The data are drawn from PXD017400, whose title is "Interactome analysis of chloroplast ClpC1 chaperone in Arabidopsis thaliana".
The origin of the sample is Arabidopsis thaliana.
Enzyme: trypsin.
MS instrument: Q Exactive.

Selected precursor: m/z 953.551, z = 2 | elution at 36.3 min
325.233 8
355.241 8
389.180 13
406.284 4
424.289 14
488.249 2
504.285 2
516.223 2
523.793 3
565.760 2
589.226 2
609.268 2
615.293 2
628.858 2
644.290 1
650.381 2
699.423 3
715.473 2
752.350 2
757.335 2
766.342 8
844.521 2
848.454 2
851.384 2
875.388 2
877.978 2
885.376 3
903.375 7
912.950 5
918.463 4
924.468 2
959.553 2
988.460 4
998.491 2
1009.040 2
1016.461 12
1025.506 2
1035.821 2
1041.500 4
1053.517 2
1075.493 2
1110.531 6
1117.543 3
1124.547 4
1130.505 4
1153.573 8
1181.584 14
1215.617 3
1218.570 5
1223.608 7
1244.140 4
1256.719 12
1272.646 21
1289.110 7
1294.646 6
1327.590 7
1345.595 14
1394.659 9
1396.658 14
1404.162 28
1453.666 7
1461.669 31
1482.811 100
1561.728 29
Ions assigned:
y6	715.473
y7	844.521
y8	959.553
y11	1256.719
y11(2+)	628.858
y13	1482.811
b4	424.289
b6	650.381
b4-18	406.284
Hits:
1. PVKVPEPTVDETIQILK (leaning, 75%)